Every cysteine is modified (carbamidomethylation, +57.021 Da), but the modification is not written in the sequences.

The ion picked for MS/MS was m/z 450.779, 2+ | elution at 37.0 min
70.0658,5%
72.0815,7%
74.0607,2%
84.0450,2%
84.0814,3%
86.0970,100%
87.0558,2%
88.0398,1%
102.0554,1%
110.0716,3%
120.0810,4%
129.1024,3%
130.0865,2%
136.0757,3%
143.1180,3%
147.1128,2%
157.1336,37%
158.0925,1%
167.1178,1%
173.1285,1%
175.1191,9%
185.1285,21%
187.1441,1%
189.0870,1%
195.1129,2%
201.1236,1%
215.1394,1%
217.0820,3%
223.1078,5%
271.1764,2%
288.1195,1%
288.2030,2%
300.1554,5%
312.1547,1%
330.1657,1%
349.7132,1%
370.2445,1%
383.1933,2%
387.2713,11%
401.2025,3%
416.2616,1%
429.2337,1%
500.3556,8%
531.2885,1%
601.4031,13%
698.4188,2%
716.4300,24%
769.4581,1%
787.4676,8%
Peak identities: {"175.1191": "y1+ +R", "288.2030": "y2+ +L", "387.2713": "y3+ +V", "500.3556": "y4+ +I", "601.4031": "y5+ +T", "716.4300": "y6+ +D", "787.4676": "y7+ +A", "185.1285": "b2+ +LA", "300.1554": "b3+ +D", "401.2025": "b4+ +T", "158.0925": "y1-NH3+", "271.1764": "y2-NH3+", "370.2445": "y3-NH3+", "698.4188": "y6-H2O+", "349.7132": "y6-H2O++", "769.4581": "y7-H2O+", "167.1178": "b2-H2O+", "383.1933": "b4-H2O+", "157.1336": "a2+", "187.1441": "internal-TI-CO", "189.0870": "internal-DT-CO", "215.1394": "internal-TI", "217.0820": "internal-DT", "288.1195": "internal-ADT", "312.1547": "internal-DTI-H2O", "330.1657": "internal-DTI", "429.2337": "internal-DTIV", "72.0815": "imm V", "74.0607": "imm T", "86.0970": "imm L/I", "88.0398": "imm D"}
Peptide: LADTIVLR
Confidence: firm, 99%
Molecular formula: C40H73N11O12
Monoisotopic mass: 899.5440 Da
Intensity explained: 87%
Bond coverage: 7 of 7
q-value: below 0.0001
Measured neutral mass: 899.543 Da
Residues the ladder does not order: none

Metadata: The biological source of the sample is Cupriavidus necator H16. Conditions of this sample: strain: H16 (DSM 428); genome: GCA_000009285.2; material: whole cells; setting: chemostat steady state; medium: minimal medium, ammonium limitation (fructose carbon source); dilution rate: 0.20 per hour. The sample was digested using trypsin. Acquired on Q Exactive HF with HCD.